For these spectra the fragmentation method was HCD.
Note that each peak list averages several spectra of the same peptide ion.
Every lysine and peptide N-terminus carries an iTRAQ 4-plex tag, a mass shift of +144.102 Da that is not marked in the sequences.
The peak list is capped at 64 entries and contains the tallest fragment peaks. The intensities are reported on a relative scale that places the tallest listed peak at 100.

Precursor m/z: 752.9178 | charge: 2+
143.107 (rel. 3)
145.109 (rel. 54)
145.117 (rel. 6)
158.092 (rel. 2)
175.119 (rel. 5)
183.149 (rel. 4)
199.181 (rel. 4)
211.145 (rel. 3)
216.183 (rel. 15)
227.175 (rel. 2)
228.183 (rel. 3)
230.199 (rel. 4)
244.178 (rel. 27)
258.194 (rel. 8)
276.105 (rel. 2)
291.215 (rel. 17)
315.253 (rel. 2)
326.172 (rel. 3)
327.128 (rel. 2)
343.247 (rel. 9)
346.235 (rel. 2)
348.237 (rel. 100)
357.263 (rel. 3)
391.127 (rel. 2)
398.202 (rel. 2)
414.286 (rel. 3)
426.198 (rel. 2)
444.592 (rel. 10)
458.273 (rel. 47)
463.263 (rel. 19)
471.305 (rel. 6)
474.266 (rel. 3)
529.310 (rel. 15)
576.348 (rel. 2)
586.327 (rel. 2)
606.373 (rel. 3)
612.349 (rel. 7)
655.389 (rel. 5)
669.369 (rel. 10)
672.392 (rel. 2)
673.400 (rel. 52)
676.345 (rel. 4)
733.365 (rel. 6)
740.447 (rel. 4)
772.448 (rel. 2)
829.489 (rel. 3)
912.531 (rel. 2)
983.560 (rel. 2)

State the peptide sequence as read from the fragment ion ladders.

A neutral mass of 1503.821 Da follows from the precursor at m/z 752.9178 with charge 2+.

y series, read from the C-terminus, beginning at water plus a proton (19.018):
y1 291.215: +272.197 = K(+144.10)
y2 348.237: +57.022 = G
y3 463.263: +115.026 = D
y4 576.348: +113.085 = L/I
y5 673.400: +97.052 = P
y(n) 829.489: +156.089 = a gap that may be R, or G + V (this step gives no order)
From the final y ion to the full peptide (MH+): 675.34 = an unread stretch

From a start of one proton (1.007), the b ions read from the N-terminal end:
b1 244.178: +243.171 = V with the terminal +144.10
b2 343.247: +99.069 = V
b3 458.273: +115.026 = D
b4 529.310: +71.037 = A
b5 676.345: +147.035 = M(+15.99)
b6 733.365: +57.020 = G

b 733.365 plus y 673.400 differs from the neutral mass plus two protons by 99.07 = V

Answer: the peptide is VVDAM[+15.9949]GVPIDGK, with calculated mass 1503.821 Da. These steps cannot tell L from I.

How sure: near certain
Fragment assignments: {"145.109": "whole tag", "183.149": "internal-PI-CO", "211.145": "internal-PI", "216.183": "a1", "244.178": "b1", "276.105": "internal-AM[+15.9949]G", "291.215": "y1", "315.253": "a2", "326.172": "internal-PID", "343.247": "b2", "348.237": "y2", "391.127": "internal-DAM[+15.9949]G", "458.273": "b3", "463.263": "y3", "529.310": "b4", "576.348": "y4", "612.349": "b5-CH4SO", "655.389": "y5-H2O", "669.369": "b6-CH4SO", "673.400": "y5", "676.345": "b5", "733.365": "b6", "829.489": "y7", "912.531": "y8-CH4SO", "983.560": "y9-CH4SO"}